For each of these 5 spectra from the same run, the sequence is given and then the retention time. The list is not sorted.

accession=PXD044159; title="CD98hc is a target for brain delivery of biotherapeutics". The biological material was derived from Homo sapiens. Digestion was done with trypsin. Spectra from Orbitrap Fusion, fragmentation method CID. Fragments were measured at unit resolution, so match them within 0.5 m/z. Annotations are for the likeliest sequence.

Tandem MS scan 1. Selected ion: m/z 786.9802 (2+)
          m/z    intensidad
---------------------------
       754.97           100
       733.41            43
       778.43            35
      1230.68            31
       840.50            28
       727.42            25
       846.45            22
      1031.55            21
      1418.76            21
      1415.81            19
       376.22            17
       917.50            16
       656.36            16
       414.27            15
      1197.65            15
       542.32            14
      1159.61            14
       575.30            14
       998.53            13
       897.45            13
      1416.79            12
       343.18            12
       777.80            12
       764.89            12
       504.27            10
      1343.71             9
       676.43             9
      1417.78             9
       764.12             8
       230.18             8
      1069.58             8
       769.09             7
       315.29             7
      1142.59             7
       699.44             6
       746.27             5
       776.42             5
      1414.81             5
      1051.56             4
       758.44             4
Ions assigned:
  376.22 y1 +K[TMT6plex]
  504.27 y2 +Q
  575.30 y3 +A
  676.43 y4 +T
  733.41 y5 +G
  846.45 y6 +L
  917.50 y7 +A
  1031.55 y8 +N
  1159.61 y9 +Q
  1230.68 y10 +A
  343.18 b1 +[TMT6plex]-L
  414.27 b2 +A
  542.32 b3 +Q
  656.36 b4 +N
  727.42 b5 +A
  840.50 b6 +L
  897.45 b7 +G
  998.53 b8 +T
  1069.58 b9 +A
  1197.65 b10 +Q
  1142.59 y9-NH3
  1051.56 b9-H2O
  315.29 a1
  699.44 a5
  777.80 precursor-H2O²⁺
Top hit: [TMT6plex]-LAQNALGTAQK[TMT6plex] 99%
RT (min): 62.7

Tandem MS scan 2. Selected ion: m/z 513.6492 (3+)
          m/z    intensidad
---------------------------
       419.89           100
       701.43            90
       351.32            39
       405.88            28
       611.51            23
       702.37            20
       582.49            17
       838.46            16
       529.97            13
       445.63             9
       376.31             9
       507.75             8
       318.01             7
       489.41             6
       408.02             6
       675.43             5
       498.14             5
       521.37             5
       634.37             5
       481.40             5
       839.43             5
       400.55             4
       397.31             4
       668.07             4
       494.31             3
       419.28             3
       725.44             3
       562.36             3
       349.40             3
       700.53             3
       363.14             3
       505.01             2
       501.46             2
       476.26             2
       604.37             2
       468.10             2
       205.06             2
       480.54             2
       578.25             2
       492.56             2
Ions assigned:
  376.31 y1 +K[TMT6plex]
  489.41 y2 +L
  604.37 y3 +D
  701.43 y4 +P
  351.32 y4²⁺
  529.97 y5²⁺ +K[TMT6plex]
  611.51 y6²⁺ +Y
  668.07 y7²⁺ +I
  445.63 y7³⁺
  205.06 b2 +GF
  481.40 b4 +IY
  838.46 b5 +K[TMT6plex]
  419.89 b5²⁺
  582.49 b8²⁺ +PDL
  702.37 y4+i
  839.43 b5+i
Top hit: GFIYK[TMT6plex]PDLK[TMT6plex] 99%
RT (min): 77.2

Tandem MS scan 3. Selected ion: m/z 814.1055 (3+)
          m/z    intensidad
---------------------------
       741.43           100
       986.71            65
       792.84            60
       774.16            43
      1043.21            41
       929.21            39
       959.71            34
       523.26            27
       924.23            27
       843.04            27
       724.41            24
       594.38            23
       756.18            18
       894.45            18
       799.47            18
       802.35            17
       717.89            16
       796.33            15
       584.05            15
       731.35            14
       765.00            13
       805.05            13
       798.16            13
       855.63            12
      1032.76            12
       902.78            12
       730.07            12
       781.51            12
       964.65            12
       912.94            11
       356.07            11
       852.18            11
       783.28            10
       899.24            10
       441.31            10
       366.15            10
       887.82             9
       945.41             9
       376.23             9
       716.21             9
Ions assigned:
  376.23 y1 +K[TMT6plex]
  523.26 y2 +F
  594.38 y3 +A
  731.35 y4 +H
  366.15 y4²⁺
  894.45 y5 +Y
  717.89 y10²⁺
  843.04 y12²⁺ +HL
  929.21 y14²⁺ +GD
  986.71 y15²⁺ +D
  1043.21 y16²⁺ +I
  741.43 y17³⁺ +H
  356.07 b3 +FAH
  756.18 b7
  724.41 b13²⁺
  855.63 b15²⁺ +VY
  924.23 b16²⁺ +H
  959.71 b17²⁺ +A
  765.00 b14-H2O²⁺ or y18³⁺
  774.16 b14²⁺ or y11²⁺
Top hit: FAHIDGDHLTLLNVYHAFK[TMT6plex] 99%
RT (min): 118.2

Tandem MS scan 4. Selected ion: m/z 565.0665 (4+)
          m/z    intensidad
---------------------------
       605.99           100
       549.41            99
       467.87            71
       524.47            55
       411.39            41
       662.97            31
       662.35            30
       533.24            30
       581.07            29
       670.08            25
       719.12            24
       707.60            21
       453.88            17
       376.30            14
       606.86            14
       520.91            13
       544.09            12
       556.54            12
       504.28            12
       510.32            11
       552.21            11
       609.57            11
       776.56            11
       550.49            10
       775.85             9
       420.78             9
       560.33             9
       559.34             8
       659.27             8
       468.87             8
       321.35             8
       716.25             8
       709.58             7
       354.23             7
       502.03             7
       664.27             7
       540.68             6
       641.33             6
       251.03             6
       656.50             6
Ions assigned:
  376.30 y1 +K[TMT6plex]
  504.28 y2 +Q
  641.33 y3 +H
  321.35 y3²⁺
  420.78 y5²⁺ +AQ
  520.91 y7²⁺ +AE
  549.41 y8²⁺ +G
  605.99 y9²⁺ +I
  662.35 y10²⁺ +L
  719.12 y11²⁺ +L
  775.85 y12²⁺ +N
  670.08 y16³⁺
  251.03 b2 +HL
  560.33 b5 +ATH
  354.23 b6²⁺ +F
  411.39 b7²⁺ +N
  467.87 b8²⁺ +L
  524.47 b9²⁺ +L
  581.07 b10²⁺ +I
  609.57 b11²⁺ +G
  709.58 b13²⁺ +AE
  707.60 y17³⁺ or b6
Top hit: HLATHFNLLIGAEAQHQK[TMT6plex] 99%
RT (min): 60.2

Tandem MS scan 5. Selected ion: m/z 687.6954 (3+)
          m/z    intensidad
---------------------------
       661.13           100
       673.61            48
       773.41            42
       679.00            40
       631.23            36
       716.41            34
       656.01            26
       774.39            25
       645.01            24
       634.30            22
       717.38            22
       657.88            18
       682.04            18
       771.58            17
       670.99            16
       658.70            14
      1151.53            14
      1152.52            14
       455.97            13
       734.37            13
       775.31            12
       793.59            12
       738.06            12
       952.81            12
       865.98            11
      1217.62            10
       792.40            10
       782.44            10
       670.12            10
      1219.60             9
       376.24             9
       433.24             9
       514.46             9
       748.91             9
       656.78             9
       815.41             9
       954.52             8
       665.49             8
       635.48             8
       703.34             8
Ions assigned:
  376.24 y1 +K[TMT6plex]
  433.24 y2 +G
  716.41 y4 +PW
  773.41 y5 +G
  792.40 b5
  1151.53 b8 +C[Carbamidomethyl]QA
  645.01 b9²⁺ +H
  673.61 b10²⁺ +G
  682.04 precursor-H2O³⁺
Top hit: [TMT6plex]-QGTYIC[Carbamidomethyl]QAHGPWGK[TMT6plex] 99%
RT (min): 60.9